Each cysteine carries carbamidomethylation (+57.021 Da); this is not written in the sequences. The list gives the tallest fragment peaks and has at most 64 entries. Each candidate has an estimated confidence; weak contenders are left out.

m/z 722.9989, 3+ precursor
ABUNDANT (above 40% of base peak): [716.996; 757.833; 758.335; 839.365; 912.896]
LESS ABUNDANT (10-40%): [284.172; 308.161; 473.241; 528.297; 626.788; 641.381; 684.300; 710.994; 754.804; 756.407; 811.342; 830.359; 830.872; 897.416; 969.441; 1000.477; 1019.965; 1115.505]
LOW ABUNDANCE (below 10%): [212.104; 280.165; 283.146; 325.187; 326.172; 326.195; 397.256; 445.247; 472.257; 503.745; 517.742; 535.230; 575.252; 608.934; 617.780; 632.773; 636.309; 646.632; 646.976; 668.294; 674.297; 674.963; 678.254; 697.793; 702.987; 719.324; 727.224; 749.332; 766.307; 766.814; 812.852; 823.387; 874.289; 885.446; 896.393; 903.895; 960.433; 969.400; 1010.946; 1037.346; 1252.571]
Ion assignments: y2 (284.172); y3 (397.256); y4 (528.297); y5 (641.381); y6 (756.407); y7 (885.446); y8 (1000.477); y9 (1115.505); y10 (1252.571); y10++ (626.788); y11++ (684.300); y12++ (757.833); y13++ (839.365); y14++ (912.896); y14+++ (608.934); y15++ (969.441); y15+++ (646.632); y16++ (1019.965); b16++ (1010.946); y10-H2O++ (617.780); y13-H2O++ (830.359); y14-H2O++ (903.895); y15-H2O++ (960.433); b2-H2O (212.104); b3-H2O (325.187); b3-NH3 (326.172); b4-H2O (472.257); b4-NH3 (473.241); b5-NH3 (636.309); b7-H2O (897.416); b8-H2O++ (517.742); b9-H2O++ (575.252); b10-H2O++ (632.773); b12-H2O++ (754.804); b13-H2O++ (811.342); p-H2O+++ (716.996); y12++ iso1 (758.335)
Best candidate: QTLFYFDHDDEDIMLHK
Posterior probability: 99%
Other candidates: n/a
Mods: none; Precursor mass error: +1.0 ppm; Intensity explained: 79%; Cleavages seen: 16 of 16; Observed mass: 2165.975 Da; Order not shown by the fragments: none

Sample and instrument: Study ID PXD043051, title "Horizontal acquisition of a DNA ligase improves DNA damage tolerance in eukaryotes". Derived from Adineta vaga. Cleaved with trypsin. The spectra were recorded on timsTOF Pro.